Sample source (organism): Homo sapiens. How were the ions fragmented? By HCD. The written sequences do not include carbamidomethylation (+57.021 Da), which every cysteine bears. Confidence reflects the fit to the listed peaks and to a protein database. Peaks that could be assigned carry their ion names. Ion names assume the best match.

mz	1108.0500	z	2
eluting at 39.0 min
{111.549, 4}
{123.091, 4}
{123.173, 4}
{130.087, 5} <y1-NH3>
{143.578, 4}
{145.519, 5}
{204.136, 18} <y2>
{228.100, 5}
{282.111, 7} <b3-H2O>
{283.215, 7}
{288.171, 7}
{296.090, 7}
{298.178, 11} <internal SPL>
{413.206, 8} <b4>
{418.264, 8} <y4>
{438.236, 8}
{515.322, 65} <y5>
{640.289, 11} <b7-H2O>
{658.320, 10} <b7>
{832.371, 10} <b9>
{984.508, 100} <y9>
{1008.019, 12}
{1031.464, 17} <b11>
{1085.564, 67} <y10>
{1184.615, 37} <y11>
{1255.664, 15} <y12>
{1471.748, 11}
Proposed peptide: DSPLSSASSQAVTPDEQPTLGK (confidence 0.90)
Chemical formula: C92H151N25O38
Precursor mass error: +9.1 ppm
Intensity explained: 83%
Source protein: Ermin (ERMN, Q8TAM6)
Residues whose order the peaks leave open: D1-L4, S5-A7, P14-Q17, T19-L20, G21-K22